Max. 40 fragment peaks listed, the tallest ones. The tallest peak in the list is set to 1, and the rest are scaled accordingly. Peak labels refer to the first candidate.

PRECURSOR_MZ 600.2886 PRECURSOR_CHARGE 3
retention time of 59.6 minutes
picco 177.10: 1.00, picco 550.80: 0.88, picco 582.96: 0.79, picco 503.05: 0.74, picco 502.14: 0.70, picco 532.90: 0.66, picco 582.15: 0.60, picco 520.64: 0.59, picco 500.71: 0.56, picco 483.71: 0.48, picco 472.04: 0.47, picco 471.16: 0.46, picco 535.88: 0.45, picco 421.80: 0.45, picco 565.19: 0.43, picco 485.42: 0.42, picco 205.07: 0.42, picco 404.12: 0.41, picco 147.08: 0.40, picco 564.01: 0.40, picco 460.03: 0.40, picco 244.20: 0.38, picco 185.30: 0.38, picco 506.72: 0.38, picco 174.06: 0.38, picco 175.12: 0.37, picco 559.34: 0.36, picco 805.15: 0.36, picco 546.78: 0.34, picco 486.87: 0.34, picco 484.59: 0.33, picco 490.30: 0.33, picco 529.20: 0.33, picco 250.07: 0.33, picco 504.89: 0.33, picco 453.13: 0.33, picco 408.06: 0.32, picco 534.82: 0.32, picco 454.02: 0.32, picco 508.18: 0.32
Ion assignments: no ion series assigned
Sequences that fit: no confident match
Observed mass: 1797.844 Da

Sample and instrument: The sample analysed here came from Homo sapiens. Experimental condition: material: primary NK cells; treatment: feeder cell co-culture; time: 28 days. The peptides come from proteins digested with trypsin. The fragmentation method was HCD, and the measurements were made on Orbitrap Fusion Lumos. Fragment tolerance: 0.5 m/z.